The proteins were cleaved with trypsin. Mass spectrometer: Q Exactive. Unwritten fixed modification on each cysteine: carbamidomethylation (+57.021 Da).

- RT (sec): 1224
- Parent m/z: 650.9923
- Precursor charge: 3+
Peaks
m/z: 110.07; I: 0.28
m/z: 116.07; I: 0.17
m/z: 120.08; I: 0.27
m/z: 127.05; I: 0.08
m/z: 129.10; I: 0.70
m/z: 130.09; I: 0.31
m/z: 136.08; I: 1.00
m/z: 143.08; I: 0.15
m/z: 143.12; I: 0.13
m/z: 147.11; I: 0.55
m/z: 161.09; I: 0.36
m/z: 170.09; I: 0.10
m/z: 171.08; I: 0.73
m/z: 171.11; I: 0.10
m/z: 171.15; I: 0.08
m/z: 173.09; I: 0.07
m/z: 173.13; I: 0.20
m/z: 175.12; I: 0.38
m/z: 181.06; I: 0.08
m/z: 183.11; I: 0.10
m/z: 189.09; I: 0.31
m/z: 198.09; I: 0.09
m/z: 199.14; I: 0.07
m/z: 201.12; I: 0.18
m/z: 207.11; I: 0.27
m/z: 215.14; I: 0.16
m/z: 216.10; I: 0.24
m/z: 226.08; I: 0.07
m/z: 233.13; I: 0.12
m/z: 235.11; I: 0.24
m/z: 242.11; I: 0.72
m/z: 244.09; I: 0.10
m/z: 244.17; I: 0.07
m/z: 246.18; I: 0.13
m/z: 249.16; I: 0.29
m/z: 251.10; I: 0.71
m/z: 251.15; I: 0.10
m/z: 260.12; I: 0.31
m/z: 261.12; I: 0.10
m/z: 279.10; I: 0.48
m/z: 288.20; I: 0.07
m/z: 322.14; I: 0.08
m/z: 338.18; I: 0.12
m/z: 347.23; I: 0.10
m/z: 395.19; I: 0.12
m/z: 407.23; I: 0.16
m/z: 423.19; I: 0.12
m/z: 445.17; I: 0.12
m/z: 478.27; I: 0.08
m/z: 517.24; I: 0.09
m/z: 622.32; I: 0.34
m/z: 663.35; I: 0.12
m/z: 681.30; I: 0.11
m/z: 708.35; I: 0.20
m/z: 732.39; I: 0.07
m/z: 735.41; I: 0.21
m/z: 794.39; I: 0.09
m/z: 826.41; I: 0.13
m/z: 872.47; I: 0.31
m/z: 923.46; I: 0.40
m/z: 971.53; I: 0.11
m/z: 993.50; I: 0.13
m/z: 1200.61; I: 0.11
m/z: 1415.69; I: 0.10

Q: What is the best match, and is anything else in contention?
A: TSAYISQNDVHIGSMTVK
Confidence in the match: firm, 99%
Close rivals: -

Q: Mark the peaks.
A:
110.07: imm H
129.10: y_1-H2O
130.09: y_1-NH3
136.08: imm Y
143.12: internal IG-CO
147.11: y_1
161.09: a_2
171.08: b_2-H2O
171.11: internal IG
173.13: internal IS-CO
183.11: internal IS-H2O
189.09: b_2
198.09: internal SQ-H2O
201.12: internal IS
207.11: internal AY-CO
216.10: internal SQ
235.11: internal AY
242.11: b_3-H2O
246.18: y_2
260.12: b_3
322.14: internal SAY
347.23: y_3
395.19: a_4
423.19: b_4
445.17: internal SQND
478.27: y_4
622.32: y_6
708.35: y_13++
735.41: y_7
872.47: y_8
971.53: y_9
1200.61: y_11
1415.69: y_13

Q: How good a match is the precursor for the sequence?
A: Computed m/z 650.9912, giving +1.7 ppm error.

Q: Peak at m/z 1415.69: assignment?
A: m/z 1415.69: y_13, the last 13 residues (SQNDVHIGSMTVK), charge 1+.

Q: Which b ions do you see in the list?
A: b2, b3 and b4.

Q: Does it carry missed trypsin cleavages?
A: The peptide contains none.